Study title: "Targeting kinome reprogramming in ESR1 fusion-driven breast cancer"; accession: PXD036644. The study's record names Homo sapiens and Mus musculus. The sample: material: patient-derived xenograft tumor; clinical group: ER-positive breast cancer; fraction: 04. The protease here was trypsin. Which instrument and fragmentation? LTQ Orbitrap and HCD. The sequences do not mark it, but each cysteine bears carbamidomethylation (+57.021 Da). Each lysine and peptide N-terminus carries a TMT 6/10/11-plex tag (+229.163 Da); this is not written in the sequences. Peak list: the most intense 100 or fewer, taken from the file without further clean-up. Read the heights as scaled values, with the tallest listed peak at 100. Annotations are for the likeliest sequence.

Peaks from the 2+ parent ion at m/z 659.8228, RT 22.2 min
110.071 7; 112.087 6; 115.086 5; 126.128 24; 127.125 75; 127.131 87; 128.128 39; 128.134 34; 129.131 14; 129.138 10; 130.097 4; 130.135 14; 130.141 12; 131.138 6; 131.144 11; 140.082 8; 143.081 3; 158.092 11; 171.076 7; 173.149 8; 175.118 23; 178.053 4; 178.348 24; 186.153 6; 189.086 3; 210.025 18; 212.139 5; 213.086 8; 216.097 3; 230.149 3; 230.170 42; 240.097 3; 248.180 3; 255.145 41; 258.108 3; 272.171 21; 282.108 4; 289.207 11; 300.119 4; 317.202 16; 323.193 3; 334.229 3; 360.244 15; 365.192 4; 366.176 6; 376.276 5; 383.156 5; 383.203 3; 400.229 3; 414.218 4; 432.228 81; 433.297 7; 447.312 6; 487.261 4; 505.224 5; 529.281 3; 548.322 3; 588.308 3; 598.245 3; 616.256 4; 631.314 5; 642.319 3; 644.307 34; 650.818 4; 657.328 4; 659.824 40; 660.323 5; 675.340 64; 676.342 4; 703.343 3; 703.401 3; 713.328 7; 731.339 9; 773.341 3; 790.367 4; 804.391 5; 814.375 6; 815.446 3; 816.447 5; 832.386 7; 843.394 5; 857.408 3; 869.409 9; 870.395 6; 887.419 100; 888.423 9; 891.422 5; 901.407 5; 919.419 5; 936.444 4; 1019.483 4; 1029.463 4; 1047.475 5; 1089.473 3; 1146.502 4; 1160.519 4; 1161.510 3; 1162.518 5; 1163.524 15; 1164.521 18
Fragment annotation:
  175.118 y1 +R
  272.171 y2 +P
  400.229 y3 +Q
  487.261 y4 +S
  588.308 y5 +T
  675.340 y6 +S
  790.367 y7 +D
  887.419 y8 +P
  317.202 b1 +S
  432.228 b2 +D
  529.281 b3 +P
  644.307 b4 +D
  731.339 b5 +S
  832.386 b6 +T
  919.419 b7 +S
  1047.475 b8 +Q
  158.092 y1-NH3
  255.145 y2-NH3
  383.203 y3-NH3
  657.328 y6-H2O
  773.341 y7-NH3
  869.409 y8-H2O
  870.395 y8-NH3
  414.218 b2-H2O
  713.328 b5-H2O
  814.375 b6-H2O
  901.407 b7-H2O
  1029.463 b8-H2O
  289.207 a1
  703.343 a5
  804.391 a6
  891.422 a7
  1019.483 a8
  650.818 precursor-H2O++
  659.824 precursor++
  171.076 internal-ST-H2O
  189.086 internal-ST
  213.086 internal-DP
  216.097 internal-SQ
  282.108 internal-PDS-H2O
  300.119 internal-PDS
  616.256 internal-PDSTSQ
  112.087 immonium R-NH3
  230.170 intact tag
  126.128 reporter ion
  127.125 reporter ion
  127.131 reporter ion
  128.128 reporter ion
  128.134 reporter ion
  129.131 reporter ion
  129.138 reporter ion
  130.135 reporter ion
  130.141 reporter ion
  131.138 reporter ion
  131.144 reporter ion
  660.323 precursor++ M+1
  676.342 y6 M+1
  888.423 y8 M+1
Candidate: SDPDSTSQPR [0.99]
Modifications: only the fixed ones
Error: -4.0 ppm
Explained intensity: 80%
Bonds covered: 9 of 9
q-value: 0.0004
Protein: Dynamin-binding protein (DNMBP, Q6XZF7)
Organism: Homo sapiens
Order not fixed by the main ion series: none